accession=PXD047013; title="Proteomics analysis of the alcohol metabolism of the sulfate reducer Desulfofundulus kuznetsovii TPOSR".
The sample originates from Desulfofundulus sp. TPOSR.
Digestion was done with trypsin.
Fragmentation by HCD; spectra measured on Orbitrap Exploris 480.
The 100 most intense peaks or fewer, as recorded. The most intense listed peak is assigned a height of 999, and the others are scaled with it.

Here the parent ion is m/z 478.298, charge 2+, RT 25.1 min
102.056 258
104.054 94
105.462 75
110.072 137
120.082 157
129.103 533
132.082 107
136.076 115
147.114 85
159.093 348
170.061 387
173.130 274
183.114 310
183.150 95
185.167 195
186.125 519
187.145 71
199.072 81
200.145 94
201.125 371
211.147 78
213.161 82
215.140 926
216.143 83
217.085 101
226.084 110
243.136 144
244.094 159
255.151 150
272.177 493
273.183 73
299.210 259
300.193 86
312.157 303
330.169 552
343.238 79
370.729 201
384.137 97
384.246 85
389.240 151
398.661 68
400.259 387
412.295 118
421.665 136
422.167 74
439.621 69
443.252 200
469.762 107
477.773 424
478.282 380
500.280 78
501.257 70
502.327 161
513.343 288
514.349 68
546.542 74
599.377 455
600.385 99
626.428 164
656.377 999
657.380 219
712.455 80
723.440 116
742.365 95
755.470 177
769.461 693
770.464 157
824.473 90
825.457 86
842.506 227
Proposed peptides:
1. LSELLGKPV - 99%
PTMs: none
Elemental formula: C44H78N10O13
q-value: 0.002
Source protein: Phosphoglycerate kinase (pgk, A0A1M6C497)
Location: 80-88
Cleavage: one end was not made by the enzyme
Order not fixed by the main ion series: P8-V9
Fragment ions: y2 (215.140); y3 (343.238); y4 (400.259); y5 (513.343); y6 (626.428); y7 (755.470); y8 (842.506); b2 (201.125); b3 (330.169); b4 (443.252); b2-18 (183.114); b3-18 (312.157); b7-18 (723.440); a2 (173.130); int. LGK (299.210); int. LLGK (412.295); E immonium (102.056); y2 13C (216.143); y5 13C (514.349)